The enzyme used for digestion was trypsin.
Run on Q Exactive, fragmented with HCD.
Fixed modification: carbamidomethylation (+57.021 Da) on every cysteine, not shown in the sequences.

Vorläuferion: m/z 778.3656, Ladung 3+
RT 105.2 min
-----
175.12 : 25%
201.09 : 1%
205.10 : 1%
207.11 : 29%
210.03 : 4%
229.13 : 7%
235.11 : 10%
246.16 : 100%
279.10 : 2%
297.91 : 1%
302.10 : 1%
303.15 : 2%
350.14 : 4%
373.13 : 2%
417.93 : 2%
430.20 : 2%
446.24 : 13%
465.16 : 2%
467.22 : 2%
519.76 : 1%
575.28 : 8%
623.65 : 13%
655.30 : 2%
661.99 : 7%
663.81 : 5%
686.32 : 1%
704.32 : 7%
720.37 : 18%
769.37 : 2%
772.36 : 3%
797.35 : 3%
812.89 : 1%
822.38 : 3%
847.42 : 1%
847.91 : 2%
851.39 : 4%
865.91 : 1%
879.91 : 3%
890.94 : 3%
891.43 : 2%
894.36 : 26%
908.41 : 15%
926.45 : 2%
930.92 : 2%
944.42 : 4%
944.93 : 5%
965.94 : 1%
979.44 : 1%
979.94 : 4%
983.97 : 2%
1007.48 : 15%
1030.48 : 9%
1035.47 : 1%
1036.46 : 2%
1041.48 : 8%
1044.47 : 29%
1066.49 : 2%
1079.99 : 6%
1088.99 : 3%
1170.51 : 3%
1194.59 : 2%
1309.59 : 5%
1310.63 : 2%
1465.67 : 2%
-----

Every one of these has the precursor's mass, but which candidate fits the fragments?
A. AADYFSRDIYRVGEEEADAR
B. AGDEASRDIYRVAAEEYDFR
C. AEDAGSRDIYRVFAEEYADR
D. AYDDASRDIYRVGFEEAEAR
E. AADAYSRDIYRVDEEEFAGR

AYDDASRDIYRVGFEEAEAR, candidate D.

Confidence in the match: near certain
Fragment assignments: 246.16 is y2, 207.11 is a2, 1044.47 is b18 2+, 894.36 is b8, 175.12 is y1, 720.37 is y12 2+, 1007.48 is y9, 908.41 is y8, 446.24 is y4, 235.11 is b2, 575.28 is y5, 1041.48 is y18-NH3 2+, 704.32 is y6, 229.13 is y2-NH3, 661.99 is y17 3+, 1079.99 is b19 2+, 944.93 is b16 2+ isotope, 663.81 is b11 2+, 1309.59 is b11-NH3, 944.42 is b16 2+, 851.39 is y7, 979.94 is b17 2+, 350.14 is b3, 879.91 is b15 2+, 890.94 is y15-NH3 2+, 1170.51 is b10, 772.36 is p-H2O 3+, 465.16 is b4, 926.45 is y16-NH3 2+, 279.10 is int YD, 983.97 is y17-NH3 2+, 1465.67 is b13-NH3, 655.30 is b11-NH3 2+, 430.20 is int DASR, 769.37 is y13-NH3 2+, 205.10 is int GF, 847.42 is y14-NH3 2+, 201.09 is int EA, 1035.47 is b18-H2O 2+, 686.32 is y6-H2O, 302.10 is int DDA